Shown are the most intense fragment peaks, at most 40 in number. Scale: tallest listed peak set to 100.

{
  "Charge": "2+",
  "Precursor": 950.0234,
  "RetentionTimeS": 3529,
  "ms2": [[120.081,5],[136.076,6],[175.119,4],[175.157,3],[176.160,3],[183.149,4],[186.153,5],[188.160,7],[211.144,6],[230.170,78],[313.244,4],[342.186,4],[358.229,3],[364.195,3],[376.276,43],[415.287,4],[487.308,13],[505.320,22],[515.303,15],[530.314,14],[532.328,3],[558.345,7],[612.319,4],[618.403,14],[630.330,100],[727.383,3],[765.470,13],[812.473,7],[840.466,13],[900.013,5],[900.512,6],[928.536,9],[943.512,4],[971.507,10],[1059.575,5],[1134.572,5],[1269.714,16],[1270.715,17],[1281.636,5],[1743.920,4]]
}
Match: [TMT6plex]-GK[Succinyl]DPLMYFIEK[TMT6plex] - very likely, 90%
Monoisotopic mass: 1898.0265 Da; Bond coverage: 9 of 10; Protein match: Myomesin 2 (Myom2, Q14BI5); Taxon: Mus musculus; Measured neutral mass: 1898.032 Da; Order taken from the database: G1-K2
Ions assigned: y1 376.276, y2 505.320, y3 618.403, y4 765.470, y5 928.536, y6 1059.575, y8 1269.714, b2 515.303, b3 630.330, b4 727.383, b5 840.466, b6 971.507, b7 1134.572, b8 1281.636, b3-H2O 612.319, a2 487.308, a5 812.473, a6 943.512, int. PL-CO 183.149, int. PL 211.144, int. PLM 342.186, F immonium 120.081, Y immonium 136.076, intact tag 230.170, y8 M+1 1270.715

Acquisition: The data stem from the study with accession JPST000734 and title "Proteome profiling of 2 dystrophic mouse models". The analysed material came from Mus musculus. Recorded for this sample: strain: C57BL/6 background; material: tibialis anterior muscle; health: mixed: healthy and Duchenne muscular dystrophy models; multiplexed genotypes: wild type, mdx, mdx52 (3 mice each); fraction: IEF fraction 25. Cleavage enzyme: trypsin. Which instrument and fragmentation? Q Exactive and HCD.